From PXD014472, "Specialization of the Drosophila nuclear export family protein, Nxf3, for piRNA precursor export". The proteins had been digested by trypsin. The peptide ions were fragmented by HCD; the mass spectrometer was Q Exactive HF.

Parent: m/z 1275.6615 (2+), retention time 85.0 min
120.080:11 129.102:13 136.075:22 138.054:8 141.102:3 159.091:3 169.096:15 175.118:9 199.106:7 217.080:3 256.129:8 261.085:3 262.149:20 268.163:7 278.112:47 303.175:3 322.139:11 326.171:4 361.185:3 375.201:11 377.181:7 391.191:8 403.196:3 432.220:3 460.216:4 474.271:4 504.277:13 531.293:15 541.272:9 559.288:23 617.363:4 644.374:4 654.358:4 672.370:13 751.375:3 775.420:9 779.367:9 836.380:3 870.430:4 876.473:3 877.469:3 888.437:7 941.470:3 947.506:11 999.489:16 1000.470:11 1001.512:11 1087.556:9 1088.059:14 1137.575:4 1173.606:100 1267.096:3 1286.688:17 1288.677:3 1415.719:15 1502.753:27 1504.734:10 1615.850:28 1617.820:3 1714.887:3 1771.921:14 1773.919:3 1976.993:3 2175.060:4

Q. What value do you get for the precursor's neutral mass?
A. The m/z less the proton mass (1.00728), all multiplied by 2, is 2549.308 Da.

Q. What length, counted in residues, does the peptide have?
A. Residues: 24.

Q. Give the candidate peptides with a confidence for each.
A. YNVPTGFGVLSEIPEATSAILESR - 0.99

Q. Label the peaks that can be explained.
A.
- y11, 1173.606
- b2, 278.112
- y15, 1615.850
- y14, 1502.753
- PTGFGV internal, 559.288
- imm Y, 136.075
- y2, 262.149
- y12, 1286.688
- y13, 1415.719
- y21 2+ isotope, 1088.059
- y17, 1771.921
- y4, 504.277
- imm F, 120.080
- y9, 947.506
- y21 2+, 1087.556
- y7, 775.420
- y1, 175.118
- b7, 779.367
- PTG internal, 256.129
- y3, 391.191
- b3, 377.181
- PT internal, 199.106
- PTGFG internal, 460.216
- y5, 617.363
- PTGF internal, 403.196
- y17-H2O 2+, 877.469
- b8, 836.380
- y16, 1714.887
- y8, 876.473
- b2-NH3, 261.085
- GFGV internal, 361.185
- SE internal, 217.080
- a7, 751.375

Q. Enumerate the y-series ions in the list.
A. y1, y2, y3, y4, y5, y7, y8, y9, y11, y12, y13, y14, y15, y16, y17 and y21.

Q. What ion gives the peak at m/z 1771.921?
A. The m/z 1771.921 peak is y17, meaning the last 17 residues (GVLSEIPEATSAILESR), charge 1+.